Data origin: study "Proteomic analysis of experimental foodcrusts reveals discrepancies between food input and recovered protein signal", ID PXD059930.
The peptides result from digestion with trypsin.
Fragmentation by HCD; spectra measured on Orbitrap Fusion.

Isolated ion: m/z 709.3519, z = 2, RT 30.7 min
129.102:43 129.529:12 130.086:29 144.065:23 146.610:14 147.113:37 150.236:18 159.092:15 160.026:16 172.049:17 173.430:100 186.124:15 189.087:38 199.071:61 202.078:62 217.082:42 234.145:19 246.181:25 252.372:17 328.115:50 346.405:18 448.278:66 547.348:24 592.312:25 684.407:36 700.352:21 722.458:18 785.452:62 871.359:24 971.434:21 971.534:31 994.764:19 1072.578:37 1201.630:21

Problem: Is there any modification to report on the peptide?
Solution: The answer is no.

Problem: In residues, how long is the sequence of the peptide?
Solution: It has 12 residues.

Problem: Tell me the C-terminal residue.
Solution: K (lysine).

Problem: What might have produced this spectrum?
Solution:
1) DTETWTHVTTVK | secure, 99%

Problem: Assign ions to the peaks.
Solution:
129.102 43 y1-H2O
129.529 12 ?
130.086 29 y1-NH3
144.065 23 ?
146.610 14 ?
147.113 37 y1
150.236 18 ?
159.092 15 immonium W
160.026 16 ?
172.049 17 ?
173.430 100 ?
186.124 15 ?
189.087 38 a2
199.071 61 b2-H2O
202.078 62 ?
217.082 42 b2
234.145 19 ?
246.181 25 y2
252.372 17 ?
328.115 50 b3-H2O
346.405 18 ?
448.278 66 y4
547.348 24 y5
592.312 25 y10-H2O^2+
684.407 36 y6
700.352 21 prec-H2O^2+
722.458 18 ?
785.452 62 y7
871.359 24 b7
971.434 21 ?
971.534 31 y8
994.764 19 ?
1072.578 37 y9
1201.630 21 y10

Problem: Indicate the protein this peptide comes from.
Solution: Titin isoform X1 (ttn.2, A0A1S3PNJ9, Salmo salar), residues 19453 to 19464.

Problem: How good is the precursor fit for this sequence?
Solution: The computed m/z is 709.3515; the error is therefore +0.5 ppm.

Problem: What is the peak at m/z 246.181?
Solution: The ion y2 accounts for m/z 246.181: the last 2 residues (VK), charge 1+.